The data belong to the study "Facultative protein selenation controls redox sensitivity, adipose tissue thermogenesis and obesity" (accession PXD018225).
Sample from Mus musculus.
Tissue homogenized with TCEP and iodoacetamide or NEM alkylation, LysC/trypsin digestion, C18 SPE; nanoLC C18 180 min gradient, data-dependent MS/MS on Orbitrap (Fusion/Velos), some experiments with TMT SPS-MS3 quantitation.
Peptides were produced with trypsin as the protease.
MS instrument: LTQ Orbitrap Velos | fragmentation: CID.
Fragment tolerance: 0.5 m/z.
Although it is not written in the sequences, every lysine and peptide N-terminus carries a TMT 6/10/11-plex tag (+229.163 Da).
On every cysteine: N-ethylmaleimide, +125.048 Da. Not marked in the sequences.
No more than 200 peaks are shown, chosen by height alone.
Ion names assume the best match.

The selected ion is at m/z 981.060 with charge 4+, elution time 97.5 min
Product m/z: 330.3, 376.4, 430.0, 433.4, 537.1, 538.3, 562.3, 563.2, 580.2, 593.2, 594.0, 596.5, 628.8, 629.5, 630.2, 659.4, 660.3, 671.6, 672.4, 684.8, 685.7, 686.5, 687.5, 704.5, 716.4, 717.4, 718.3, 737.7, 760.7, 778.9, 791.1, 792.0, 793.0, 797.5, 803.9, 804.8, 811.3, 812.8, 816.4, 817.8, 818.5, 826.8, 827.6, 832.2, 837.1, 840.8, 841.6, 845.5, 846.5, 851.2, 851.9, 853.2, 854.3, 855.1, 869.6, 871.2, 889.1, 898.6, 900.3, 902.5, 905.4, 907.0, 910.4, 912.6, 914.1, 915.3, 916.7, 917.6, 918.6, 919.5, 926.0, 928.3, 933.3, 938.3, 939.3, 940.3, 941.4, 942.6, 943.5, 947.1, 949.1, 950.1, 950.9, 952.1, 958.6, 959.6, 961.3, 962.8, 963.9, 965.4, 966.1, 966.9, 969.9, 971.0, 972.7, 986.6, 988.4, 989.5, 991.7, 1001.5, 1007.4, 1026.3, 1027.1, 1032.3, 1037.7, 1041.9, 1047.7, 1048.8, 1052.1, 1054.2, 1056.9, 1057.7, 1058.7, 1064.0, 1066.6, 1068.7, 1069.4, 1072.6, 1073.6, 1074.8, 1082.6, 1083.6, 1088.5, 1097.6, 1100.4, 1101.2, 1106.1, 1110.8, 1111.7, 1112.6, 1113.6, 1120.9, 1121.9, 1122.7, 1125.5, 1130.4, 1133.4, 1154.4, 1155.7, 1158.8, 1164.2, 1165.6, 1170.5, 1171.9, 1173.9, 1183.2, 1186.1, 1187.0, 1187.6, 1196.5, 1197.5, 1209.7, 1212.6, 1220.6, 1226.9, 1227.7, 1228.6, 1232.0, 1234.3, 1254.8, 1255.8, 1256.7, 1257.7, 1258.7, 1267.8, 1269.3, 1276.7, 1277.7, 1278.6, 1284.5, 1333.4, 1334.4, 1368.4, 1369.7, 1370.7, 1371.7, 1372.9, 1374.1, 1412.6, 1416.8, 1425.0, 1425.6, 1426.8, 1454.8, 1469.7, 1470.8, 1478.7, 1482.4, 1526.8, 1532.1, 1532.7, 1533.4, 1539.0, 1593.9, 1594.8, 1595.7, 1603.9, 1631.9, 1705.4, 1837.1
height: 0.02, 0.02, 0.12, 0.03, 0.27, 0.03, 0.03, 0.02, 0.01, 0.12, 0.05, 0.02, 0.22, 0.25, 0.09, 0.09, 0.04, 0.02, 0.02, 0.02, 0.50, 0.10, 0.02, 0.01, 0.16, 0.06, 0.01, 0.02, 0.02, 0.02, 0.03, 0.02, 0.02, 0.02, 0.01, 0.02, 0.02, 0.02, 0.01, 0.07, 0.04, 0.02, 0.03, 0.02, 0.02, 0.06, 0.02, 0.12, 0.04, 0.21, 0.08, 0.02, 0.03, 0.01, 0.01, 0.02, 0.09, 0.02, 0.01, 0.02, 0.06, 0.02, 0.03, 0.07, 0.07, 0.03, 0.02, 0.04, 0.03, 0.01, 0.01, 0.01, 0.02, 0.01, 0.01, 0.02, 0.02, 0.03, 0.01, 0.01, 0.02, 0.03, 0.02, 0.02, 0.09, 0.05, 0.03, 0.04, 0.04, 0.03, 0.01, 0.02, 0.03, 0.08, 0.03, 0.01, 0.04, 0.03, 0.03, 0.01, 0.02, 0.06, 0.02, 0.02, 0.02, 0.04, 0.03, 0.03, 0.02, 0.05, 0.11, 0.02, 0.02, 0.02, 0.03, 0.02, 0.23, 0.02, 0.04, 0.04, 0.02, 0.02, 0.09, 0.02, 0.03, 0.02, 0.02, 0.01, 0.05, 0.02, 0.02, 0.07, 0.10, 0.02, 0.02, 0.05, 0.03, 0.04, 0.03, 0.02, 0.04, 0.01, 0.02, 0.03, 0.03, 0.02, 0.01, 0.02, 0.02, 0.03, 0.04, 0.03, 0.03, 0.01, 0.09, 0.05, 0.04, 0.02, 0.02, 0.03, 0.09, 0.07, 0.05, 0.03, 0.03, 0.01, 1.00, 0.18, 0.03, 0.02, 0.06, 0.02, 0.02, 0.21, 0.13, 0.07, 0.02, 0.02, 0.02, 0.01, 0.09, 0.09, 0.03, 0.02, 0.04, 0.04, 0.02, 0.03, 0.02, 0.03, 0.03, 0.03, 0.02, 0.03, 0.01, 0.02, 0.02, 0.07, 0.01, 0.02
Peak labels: 1276.7 [y20++]; 685.7 [b9++ or y15+++]; 537.1 [b6++]; 628.8 [b8++]; 851.2 [y20+++]; 716.4 [y5]; 430.0 [b4++]; 593.2 [b7++]; 845.5 [y6]; 1056.9 [y16++]; 1425.0 [y23++]; 659.4 [y4]; 958.6 [y7]; 889.1 [y21+++]; 971.0 [y14++]; 717.4 [y5 iso1]; 959.6 [y7 iso1]; 1469.7 [y12]; 846.5 [y6 iso1]; 660.3 [y4 iso1]; 1073.6 [y8]; 1470.8 [y12 iso1]; 1254.8 [b18++]; 562.3 [y3]; 433.4 [y2]; 376.4 [y1]
Possible sequences:
#1 VKGDVDLALPNVEGDLKGPEIDIEGPEGK as its M+1 isotope, probability 50%
#2 VKGDVDLALPN(deam)VEGDLKGPEIDIEGPEGK, probability 30%
#3 anything else, probability 20%
Measured neutral mass: 3920.211 Da (M+1 peak)